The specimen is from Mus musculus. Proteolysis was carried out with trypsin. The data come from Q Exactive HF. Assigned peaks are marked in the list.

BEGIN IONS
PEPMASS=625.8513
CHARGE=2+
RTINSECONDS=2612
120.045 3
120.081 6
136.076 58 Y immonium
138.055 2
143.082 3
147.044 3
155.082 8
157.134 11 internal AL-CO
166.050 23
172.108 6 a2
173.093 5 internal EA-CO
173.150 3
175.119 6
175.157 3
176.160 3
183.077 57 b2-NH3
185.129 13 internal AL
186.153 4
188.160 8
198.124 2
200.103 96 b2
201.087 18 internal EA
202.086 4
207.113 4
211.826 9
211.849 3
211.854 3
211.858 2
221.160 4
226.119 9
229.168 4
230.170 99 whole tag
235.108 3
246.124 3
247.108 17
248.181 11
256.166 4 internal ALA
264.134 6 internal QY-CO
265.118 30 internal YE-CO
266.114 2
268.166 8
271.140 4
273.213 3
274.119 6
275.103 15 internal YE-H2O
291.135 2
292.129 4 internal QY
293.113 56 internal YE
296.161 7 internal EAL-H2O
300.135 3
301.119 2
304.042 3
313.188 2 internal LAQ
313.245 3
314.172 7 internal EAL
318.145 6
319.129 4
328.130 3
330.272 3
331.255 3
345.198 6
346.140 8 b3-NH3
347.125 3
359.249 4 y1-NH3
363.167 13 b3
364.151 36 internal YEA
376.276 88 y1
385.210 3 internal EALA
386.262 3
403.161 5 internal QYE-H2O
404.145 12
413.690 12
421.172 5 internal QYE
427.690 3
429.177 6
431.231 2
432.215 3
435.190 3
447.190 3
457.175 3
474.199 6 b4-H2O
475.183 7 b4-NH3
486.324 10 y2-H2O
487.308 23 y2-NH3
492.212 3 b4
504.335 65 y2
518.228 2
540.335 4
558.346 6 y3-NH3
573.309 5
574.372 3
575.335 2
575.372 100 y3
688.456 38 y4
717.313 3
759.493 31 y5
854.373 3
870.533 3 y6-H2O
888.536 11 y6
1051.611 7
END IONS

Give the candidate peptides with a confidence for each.
#1 AQYEALAQK(tmt): 99%

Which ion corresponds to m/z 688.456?
That's y4 at m/z 688.456, in other words the last 4 residues (LAQK), charge 1+.

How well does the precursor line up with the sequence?
Calculated m/z 625.8507 implies an error of +0.9 ppm.